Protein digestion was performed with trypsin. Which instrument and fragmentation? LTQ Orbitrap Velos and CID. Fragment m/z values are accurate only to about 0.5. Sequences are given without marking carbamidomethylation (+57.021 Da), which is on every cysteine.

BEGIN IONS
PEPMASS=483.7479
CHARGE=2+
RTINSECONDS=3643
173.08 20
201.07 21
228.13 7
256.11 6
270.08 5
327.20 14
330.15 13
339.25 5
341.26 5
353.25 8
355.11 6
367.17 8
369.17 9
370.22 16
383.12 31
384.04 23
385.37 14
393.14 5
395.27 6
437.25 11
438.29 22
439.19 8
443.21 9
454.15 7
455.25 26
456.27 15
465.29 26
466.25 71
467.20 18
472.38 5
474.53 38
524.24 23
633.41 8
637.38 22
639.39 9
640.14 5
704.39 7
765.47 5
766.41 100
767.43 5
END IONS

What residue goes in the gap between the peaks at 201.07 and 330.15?
The difference is 129.08, which corresponds to glutamate (E), residue mass 129.04.

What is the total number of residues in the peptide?
8 residues in total.

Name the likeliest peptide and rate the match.
TVELSFDR, high

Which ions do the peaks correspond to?
y3 at 437.25, y4 at 524.24, y5 at 637.38, y6 at 766.41, b2 at 201.07, b3 at 330.15, b4 at 443.21, a2 at 173.08, prec-H2O²⁺ at 474.53, y6 iso1 at 767.43